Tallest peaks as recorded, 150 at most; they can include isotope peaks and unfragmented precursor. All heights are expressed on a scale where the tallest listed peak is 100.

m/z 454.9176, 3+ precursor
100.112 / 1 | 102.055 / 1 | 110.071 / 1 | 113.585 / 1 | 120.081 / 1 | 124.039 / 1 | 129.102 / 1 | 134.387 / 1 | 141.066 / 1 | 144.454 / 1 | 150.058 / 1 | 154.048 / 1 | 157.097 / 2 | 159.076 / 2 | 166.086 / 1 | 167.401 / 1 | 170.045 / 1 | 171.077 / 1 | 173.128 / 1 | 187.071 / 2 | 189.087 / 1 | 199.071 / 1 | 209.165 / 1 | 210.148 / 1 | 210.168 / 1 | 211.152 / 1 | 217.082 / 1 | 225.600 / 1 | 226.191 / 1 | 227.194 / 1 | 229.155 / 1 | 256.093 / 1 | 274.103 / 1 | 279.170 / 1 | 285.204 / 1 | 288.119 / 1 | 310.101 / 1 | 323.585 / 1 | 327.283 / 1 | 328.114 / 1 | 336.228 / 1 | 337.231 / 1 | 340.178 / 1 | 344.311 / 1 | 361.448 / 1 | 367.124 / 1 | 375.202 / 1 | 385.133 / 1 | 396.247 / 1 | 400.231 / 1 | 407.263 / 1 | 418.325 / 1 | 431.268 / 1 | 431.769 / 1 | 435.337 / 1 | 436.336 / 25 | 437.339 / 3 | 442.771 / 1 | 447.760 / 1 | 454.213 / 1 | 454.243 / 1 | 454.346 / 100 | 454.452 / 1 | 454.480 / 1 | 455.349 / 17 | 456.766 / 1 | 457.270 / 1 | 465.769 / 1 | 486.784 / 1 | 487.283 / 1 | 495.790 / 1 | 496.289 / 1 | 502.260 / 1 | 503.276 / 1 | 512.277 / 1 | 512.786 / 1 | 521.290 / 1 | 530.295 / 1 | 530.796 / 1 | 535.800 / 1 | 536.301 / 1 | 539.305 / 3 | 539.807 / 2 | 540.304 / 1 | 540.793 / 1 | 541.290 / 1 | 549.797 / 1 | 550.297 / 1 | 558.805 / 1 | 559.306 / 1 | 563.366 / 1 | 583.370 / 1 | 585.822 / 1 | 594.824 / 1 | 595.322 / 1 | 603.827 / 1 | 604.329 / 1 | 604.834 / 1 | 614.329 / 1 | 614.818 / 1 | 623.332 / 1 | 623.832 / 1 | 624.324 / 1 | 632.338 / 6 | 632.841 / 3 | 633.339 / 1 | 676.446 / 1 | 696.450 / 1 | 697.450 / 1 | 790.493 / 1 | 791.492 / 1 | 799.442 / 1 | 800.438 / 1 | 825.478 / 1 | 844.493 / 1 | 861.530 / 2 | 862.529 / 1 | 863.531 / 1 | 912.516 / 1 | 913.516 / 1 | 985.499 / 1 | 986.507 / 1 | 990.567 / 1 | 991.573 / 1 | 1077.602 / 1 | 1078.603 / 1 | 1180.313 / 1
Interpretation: VGESEANIRKLF
Estimated confidence: 99%
Mods: none
Elemental formula: C60H99N17O19
Precursor error: +0.5 ppm
Share of listed intensity explained: 19%
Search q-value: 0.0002
From protein: Vesicle-fusing ATPase (NSF, P46459)
Residues: 295-306
Residues whose order the peaks leave open: none
Ions assigned: 166.09 (y1), 279.17 (y2), 407.26 (y3), 563.37 (y4), 676.45 (y5), 790.49 (y6), 861.53 (y7), 431.27 (y7^2), 990.57 (y8), 495.79 (y8^2), 1077.60 (y9), 539.31 (y9^2), 603.83 (y10^2), 632.34 (y11^2), 157.10 (b2), 486.78 (y8-18^2), 530.30 (y9-18^2), 594.82 (y10-18^2), 623.33 (y11-18^2), 129.10 (a2), 256.09 (internal GES-18), 274.10 (internal GES), 288.12 (internal SEA), 102.06 (E immonium), 120.08 (F immonium), 431.77 (y7^2+i), 487.28 (y8-18^2+i), 496.29 (y8^2+i), 530.80 (y9-18^2+i), 539.81 (y9^2+i), 540.30 (y9^2+2i), 595.32 (y10-18^2+i), 604.33 (y10^2+i), 604.83 (y10^2+2i), 623.83 (y11-18^2+i), 632.84 (y11^2+i), 633.34 (y11^2+2i), 791.49 (y6+i), 862.53 (y7+i), 863.53 (y7+2i), 991.57 (y8+i), 1078.60 (y9+i)

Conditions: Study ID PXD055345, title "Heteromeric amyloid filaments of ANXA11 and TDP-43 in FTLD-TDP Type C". Derived from Homo sapiens. Conditions of this sample: material: prefrontal cortex, sarkosyl-insoluble filament extract; clinical group: FTLD-TDP type C; extract: sarkosyl-insoluble, chymotrypsin digest; fraction: 3. Digestion enzyme: chymotrypsin. Instrument: Q Exactive Plus; fragmentation: HCD.